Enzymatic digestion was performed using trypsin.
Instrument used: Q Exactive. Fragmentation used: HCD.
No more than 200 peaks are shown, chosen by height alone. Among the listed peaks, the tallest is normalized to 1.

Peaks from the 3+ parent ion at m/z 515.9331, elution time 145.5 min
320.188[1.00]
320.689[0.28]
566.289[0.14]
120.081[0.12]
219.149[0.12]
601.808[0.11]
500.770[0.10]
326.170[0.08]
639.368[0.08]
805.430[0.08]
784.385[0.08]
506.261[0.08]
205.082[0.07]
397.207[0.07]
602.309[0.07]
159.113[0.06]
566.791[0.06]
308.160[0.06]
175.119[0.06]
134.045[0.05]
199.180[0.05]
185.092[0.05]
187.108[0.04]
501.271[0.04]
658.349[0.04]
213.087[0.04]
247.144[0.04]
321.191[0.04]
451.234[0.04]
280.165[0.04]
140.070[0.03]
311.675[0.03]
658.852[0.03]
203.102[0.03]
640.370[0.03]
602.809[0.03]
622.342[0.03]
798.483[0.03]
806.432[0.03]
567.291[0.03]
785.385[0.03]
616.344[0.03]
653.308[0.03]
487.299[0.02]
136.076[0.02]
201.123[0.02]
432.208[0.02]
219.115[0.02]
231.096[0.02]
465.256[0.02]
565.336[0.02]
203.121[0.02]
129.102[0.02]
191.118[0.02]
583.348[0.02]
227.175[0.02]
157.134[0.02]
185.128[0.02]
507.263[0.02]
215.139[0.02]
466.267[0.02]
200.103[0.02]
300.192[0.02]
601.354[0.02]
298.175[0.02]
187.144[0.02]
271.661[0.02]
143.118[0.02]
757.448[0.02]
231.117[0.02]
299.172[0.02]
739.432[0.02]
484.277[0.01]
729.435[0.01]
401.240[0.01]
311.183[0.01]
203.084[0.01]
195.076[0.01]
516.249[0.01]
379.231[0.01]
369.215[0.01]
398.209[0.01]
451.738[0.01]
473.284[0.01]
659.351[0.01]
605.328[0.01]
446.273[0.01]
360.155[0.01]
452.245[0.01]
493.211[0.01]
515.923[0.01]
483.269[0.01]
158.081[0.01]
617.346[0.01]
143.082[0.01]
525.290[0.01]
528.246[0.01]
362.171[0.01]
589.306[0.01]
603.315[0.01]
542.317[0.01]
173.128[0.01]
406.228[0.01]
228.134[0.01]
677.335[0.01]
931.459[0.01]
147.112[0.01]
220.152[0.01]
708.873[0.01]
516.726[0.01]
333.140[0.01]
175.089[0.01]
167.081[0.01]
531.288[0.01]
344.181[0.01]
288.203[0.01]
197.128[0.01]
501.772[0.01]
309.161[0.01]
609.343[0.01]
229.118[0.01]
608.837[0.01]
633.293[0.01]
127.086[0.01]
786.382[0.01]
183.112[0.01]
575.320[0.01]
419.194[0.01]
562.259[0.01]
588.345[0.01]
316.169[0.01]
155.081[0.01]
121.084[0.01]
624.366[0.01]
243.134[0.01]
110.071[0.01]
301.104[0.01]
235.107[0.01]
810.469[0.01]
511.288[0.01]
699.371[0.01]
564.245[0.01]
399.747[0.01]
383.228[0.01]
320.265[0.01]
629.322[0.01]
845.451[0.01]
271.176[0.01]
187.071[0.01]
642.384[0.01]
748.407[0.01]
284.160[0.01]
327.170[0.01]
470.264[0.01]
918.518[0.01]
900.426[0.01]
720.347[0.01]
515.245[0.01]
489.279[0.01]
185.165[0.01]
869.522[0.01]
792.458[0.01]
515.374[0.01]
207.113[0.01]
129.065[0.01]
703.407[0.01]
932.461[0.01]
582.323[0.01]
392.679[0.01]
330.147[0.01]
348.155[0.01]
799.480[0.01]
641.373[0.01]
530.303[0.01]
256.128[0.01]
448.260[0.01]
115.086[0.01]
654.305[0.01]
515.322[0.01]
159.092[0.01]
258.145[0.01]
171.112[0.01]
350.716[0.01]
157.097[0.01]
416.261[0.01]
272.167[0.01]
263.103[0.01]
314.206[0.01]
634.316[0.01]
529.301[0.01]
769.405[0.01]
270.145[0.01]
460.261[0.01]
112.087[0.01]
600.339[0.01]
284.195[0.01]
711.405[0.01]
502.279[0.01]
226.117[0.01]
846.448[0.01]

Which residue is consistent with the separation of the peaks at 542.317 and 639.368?
Here the gap is 97.051, a match for proline (P) with its residue mass of 97.053.

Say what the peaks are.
[(175.119, "y1+ +R"), (542.317, "y4+ +PNR"), (271.661, "y4++"), (639.368, "y5+ +P"), (320.188, "y5++"), (451.234, "y7++ +FD"), (500.770, "y8++ +V"), (566.289, "y9++ +M"), (601.808, "y10++ +A"), (658.349, "y11++ +L"), (708.873, "y12++ +T"), (231.096, "b2+ +ET"), (344.181, "b3+ +L"), (525.290, "y4-NH3+"), (622.342, "y5-NH3+"), (311.675, "y5-NH3++"), (213.087, "b2-H2O+"), (326.170, "b3-H2O+"), (397.207, "b4-H2O+"), (528.246, "b5-H2O+"), (677.335, "b12-H2O++"), (203.102, "a2+"), (157.134, "internal LA-CO"), (175.089, "internal AM-CO"), (185.128, "internal LA"), (187.144, "internal TL-CO"), (197.128, "internal TL-H2O"), (203.084, "internal AM"), (203.121, "internal MV-CO"), (215.139, "internal TL"), (219.149, "internal VF-CO"), (231.117, "internal MV"), (235.107, "internal FD-CO"), (247.144, "internal VF"), (263.103, "internal FD"), (316.169, "internal LAM"), (360.155, "internal FDP"), (362.171, "internal VFD"), (465.256, "internal PPNR"), (493.211, "internal MVFD"), (112.087, "immonium R-NH3"), (120.081, "immonium F"), (121.084, "immonium F 13C"), (220.152, "internal VF-CO 13C"), (320.689, "y5++ 13C"), (321.191, "y5++ 13C2"), (327.170, "b3-H2O+ 13C"), (398.209, "b4-H2O+ 13C"), (451.738, "y7++ 13C"), (501.271, "y8++ 13C"), (501.772, "y8++ 13C2"), (502.279, "y8++ 13C3"), (566.791, "y9++ 13C"), (567.291, "y9++ 13C2"), (602.309, "y10++ 13C"), (602.809, "y10++ 13C2"), (603.315, "y10++ 13C3"), (640.370, "y5+ 13C"), (641.373, "y5+ 13C2"), (658.852, "y11++ 13C"), (659.351, "y11++ 13C2")]

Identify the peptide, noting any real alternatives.
ETLAMVFDPPNRR
ID confidence: 99%